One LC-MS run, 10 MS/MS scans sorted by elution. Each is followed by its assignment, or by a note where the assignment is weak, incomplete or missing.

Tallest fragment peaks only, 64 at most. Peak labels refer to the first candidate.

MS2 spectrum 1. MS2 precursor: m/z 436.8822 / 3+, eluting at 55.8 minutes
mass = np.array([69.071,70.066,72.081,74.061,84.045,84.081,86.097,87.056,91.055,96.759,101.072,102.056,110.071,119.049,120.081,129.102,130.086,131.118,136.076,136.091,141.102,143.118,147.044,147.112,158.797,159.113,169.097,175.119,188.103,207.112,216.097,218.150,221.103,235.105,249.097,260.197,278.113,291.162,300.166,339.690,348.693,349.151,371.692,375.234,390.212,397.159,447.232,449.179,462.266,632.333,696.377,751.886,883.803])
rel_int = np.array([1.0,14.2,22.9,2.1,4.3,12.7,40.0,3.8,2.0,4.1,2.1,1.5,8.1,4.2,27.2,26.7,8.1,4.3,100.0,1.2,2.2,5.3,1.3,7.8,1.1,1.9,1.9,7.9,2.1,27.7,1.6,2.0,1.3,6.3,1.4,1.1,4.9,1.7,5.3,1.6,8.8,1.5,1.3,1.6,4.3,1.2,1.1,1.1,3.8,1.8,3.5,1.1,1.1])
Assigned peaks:
175.119	y1
375.234	y3
462.266	y4
300.166	y5 2+
696.377	y6
348.693	y6 2+
235.105	b2
291.162	y5-H2O 2+
339.690	y6-H2O 2+
390.212	y7-H2O 2+
447.232	y8-H2O 2+
207.112	a2
188.103	internal NT-CO
216.097	internal NT
278.113	internal YN
349.151	internal AYN
70.066	imm(P)
72.081	imm(V)
74.061	imm(T)
87.056	imm(N)
110.071	imm(H)
136.076	imm(Y)
Potential peptides:
  YAYNTPHSVTR | moderate

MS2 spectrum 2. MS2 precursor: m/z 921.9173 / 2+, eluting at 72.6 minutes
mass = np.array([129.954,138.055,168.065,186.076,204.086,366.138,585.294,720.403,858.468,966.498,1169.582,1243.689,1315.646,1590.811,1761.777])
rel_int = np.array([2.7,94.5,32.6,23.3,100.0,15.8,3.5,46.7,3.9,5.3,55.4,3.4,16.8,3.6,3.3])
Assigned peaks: nothing assigned
Potential peptides: unknown

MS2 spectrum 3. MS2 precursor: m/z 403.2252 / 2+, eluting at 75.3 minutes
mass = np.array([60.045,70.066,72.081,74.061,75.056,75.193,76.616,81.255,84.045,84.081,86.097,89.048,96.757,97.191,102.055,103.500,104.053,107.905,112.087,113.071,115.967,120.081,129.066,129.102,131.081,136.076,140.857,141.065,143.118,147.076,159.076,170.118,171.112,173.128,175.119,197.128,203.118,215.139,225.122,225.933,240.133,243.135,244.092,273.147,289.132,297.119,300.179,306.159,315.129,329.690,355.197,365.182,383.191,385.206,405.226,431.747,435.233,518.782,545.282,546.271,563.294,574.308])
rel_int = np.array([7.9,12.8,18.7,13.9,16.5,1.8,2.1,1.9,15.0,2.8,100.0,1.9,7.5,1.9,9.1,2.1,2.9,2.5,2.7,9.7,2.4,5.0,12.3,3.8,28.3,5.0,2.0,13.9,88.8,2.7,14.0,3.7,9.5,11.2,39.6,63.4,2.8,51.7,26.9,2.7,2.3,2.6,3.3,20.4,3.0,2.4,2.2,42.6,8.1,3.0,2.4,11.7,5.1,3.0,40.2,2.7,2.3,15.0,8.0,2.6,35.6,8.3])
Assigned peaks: nothing assigned
Potential peptides: unknown

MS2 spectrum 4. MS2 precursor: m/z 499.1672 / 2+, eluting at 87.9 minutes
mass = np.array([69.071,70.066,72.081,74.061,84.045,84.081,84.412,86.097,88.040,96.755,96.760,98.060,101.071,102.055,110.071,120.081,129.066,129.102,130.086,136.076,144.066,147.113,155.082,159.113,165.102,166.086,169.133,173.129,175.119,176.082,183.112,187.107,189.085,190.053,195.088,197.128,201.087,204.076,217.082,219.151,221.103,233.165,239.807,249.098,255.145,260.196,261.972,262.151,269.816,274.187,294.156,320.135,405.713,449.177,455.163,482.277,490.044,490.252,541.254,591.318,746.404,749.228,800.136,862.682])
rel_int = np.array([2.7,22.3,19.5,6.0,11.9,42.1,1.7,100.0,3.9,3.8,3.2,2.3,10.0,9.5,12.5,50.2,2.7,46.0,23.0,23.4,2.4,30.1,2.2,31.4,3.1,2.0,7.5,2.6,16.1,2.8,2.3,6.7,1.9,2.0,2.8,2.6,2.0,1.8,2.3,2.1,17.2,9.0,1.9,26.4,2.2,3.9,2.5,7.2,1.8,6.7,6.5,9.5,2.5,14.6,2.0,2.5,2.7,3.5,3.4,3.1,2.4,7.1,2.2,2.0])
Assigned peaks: nothing assigned
Potential peptides: no confident match

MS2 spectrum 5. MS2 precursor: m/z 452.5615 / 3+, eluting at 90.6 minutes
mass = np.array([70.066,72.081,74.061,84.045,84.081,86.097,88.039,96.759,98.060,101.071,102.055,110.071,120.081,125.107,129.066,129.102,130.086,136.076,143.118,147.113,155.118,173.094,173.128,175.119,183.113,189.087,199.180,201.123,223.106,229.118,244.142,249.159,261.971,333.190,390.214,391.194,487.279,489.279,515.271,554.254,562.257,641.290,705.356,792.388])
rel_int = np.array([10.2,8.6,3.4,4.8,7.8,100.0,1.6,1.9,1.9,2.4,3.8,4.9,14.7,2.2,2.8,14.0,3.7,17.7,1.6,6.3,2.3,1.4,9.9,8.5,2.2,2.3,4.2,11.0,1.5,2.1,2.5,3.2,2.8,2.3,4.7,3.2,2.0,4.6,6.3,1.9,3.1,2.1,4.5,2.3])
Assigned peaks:
175.119	y1
391.194	y3
554.254	y4
641.290	y5
515.271	b4
487.279	a4
70.066	imm(P)
74.061	imm(T)
86.097	imm(L/I)
88.039	imm(D)
120.081	imm(F)
136.076	imm(Y)
Potential peptides:
  NRPFLSSYTDR | moderate
Probably mixed in: LSSEVGWK, charge 2, m/z 453.24; its peaks: y1 147.113, b2 201.123, y2 333.190, y3 390.214, y4 489.279, y6 705.356, y7 792.388

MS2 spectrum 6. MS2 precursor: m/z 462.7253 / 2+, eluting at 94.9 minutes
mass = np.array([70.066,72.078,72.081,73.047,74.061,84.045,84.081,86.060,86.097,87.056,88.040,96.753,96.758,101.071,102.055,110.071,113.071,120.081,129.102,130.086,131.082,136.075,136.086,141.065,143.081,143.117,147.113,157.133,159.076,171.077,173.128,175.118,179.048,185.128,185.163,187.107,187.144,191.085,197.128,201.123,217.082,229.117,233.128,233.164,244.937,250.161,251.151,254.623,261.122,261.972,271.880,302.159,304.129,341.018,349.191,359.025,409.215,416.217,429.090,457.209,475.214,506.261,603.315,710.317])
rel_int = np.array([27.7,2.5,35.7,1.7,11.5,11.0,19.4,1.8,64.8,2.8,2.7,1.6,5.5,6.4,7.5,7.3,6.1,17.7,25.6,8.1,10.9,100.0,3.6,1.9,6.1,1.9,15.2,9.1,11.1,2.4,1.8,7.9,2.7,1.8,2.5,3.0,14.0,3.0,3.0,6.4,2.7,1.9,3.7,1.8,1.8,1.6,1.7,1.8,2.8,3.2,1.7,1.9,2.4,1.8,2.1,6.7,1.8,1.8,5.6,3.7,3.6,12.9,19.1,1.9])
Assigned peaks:
147.113	y1
409.215	y3
506.261	y4
603.315	y5
302.159	y5 2+
159.076	b2
129.102	y1-H2O
130.086	y1-NH3
141.065	b2-H2O
304.129	b3-H2O
131.082	a2
233.128	internal YP-CO
261.122	internal YP
457.209	internal PPFD
70.066	imm(P)
74.061	imm(T)
84.081	imm(K-NH3)
88.040	imm(D)
120.081	imm(F)
136.075	imm(Y)
Potential peptides:
  GTYPPFDK | moderate

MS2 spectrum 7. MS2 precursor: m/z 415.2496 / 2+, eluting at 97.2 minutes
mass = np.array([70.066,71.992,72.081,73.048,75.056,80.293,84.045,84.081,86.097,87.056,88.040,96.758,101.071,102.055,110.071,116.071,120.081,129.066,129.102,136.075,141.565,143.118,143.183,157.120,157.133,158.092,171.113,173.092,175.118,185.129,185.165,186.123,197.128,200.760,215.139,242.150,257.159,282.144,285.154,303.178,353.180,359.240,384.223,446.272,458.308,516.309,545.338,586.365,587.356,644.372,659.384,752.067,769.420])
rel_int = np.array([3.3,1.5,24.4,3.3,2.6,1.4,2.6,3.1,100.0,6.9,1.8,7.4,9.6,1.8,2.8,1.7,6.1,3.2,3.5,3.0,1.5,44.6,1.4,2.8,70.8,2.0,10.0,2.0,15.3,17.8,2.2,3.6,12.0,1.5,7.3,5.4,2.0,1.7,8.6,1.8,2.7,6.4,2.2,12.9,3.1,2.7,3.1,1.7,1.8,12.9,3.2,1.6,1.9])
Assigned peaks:
175.118	y1
446.272	y4
545.338	y5
659.384	y6
171.113	b2
285.154	b3
384.223	b4
158.092	y1-NH3
143.118	a2
257.159	a3
72.081	imm(V)
86.097	imm(L/I)
87.056	imm(N)
Potential peptides:
  GINVTGIR | very weak

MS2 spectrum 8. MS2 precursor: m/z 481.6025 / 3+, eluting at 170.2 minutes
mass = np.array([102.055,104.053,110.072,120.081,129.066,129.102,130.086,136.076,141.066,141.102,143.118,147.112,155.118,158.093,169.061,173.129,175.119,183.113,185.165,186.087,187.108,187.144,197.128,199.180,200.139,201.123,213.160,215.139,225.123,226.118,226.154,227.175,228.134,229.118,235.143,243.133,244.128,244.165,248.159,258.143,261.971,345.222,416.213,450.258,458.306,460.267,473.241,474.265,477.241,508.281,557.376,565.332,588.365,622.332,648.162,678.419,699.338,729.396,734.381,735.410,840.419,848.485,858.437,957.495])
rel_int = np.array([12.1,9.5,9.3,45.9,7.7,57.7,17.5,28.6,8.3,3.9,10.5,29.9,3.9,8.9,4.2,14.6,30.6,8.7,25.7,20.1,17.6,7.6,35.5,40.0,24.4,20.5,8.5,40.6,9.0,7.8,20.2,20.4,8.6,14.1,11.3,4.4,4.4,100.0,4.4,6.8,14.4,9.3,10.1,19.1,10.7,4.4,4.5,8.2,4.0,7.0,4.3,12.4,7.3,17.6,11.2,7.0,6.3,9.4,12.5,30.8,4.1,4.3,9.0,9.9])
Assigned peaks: nothing assigned
Potential peptides: unknown

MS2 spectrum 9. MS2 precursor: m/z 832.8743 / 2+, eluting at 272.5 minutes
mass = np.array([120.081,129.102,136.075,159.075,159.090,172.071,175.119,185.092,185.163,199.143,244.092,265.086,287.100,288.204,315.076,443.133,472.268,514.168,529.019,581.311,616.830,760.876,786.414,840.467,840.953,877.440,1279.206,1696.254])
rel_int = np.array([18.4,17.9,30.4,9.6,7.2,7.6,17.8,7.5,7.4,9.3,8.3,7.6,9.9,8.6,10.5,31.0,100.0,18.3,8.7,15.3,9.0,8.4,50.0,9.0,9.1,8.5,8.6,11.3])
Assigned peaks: nothing assigned
Potential peptides: unidentified

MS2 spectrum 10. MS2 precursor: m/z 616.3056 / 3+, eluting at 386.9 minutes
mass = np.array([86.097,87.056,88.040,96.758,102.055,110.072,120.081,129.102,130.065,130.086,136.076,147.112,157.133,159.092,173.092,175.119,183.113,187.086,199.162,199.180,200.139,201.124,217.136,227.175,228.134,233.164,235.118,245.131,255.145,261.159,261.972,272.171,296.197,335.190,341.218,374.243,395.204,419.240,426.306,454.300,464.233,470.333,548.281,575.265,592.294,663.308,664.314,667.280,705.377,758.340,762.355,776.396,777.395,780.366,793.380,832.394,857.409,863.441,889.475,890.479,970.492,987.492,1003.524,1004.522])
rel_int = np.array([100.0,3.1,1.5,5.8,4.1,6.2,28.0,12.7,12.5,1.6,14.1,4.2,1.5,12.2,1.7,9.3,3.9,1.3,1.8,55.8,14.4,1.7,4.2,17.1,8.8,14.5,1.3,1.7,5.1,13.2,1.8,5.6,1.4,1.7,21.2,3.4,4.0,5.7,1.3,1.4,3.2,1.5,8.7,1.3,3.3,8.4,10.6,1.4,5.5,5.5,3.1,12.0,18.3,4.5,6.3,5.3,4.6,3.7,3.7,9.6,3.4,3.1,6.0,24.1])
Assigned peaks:
147.112	y1
335.190	y3
464.233	y4
592.294	y5
705.377	y6
863.441	y8
129.102	y1-H2O
130.086	y1-NH3
159.092	y3-H2O 2+
575.265	y5-NH3
667.280	b6-H2O
780.366	b7-H2O
102.055	a1
173.092	a2
86.097	imm(L/I)
110.072	imm(H)
136.076	imm(Y)
Potential peptides:
  EAYPHSLWSALQESTK | strong
Probably mixed in: LINLLDEFPR, charge 2, m/z 615.35; its peaks: y1 175.119, b2 227.175, y2 272.171, b3 341.218, y3 419.240, b4 454.300, y4 548.281, y5 663.308, y6 776.396, y7 889.475, y8 1003.524

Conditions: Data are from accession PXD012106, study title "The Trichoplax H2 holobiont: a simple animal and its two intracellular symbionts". The sample analysed here came from Trichoplax sp. H2. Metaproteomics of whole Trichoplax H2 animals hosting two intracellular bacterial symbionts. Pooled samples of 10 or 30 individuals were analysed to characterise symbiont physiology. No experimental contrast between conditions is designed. Recorded for this sample: material: whole animals. Digested with trypsin. Which instrument and fragmentation? Q Exactive and HCD.